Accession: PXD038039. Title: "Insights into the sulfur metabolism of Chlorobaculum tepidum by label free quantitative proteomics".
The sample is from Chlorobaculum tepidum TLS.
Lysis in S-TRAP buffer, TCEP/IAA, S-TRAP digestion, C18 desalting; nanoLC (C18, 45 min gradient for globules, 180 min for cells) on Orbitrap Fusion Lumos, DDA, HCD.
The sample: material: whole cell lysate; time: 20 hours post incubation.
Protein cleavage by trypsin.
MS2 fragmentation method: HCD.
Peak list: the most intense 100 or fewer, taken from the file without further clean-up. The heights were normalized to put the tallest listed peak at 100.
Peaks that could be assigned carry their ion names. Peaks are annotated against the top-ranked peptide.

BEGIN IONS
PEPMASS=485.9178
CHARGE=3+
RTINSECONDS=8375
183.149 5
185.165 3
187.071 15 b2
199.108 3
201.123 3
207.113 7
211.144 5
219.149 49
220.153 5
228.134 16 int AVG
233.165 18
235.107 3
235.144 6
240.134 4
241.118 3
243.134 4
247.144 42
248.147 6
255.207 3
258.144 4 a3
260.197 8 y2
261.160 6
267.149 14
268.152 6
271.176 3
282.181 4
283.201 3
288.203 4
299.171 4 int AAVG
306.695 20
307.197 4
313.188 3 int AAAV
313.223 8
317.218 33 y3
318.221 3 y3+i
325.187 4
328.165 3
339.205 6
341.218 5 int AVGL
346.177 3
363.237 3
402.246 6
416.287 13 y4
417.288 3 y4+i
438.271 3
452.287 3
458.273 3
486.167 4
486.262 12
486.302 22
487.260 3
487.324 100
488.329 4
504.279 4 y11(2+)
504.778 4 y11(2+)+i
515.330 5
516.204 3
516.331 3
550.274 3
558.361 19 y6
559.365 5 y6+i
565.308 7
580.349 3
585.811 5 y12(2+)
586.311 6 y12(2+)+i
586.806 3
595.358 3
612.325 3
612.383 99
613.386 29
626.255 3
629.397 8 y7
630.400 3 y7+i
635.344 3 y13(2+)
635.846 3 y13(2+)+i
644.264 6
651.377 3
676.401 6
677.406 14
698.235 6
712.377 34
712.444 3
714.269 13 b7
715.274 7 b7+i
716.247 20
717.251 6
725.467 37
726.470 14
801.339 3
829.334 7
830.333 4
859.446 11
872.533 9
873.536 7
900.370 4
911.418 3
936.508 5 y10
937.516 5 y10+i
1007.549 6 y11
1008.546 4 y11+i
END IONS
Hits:
1. DAVYAGDIAAAVGLK, carrying a sodium ion in place of a proton (+21.982 Da) at an undetermined site (good)
Protein: Elongation factor G (fusA-1, Q8KAG9) | Taxon: Chlorobaculum tepidum | Neutral mass: 1454.732 Da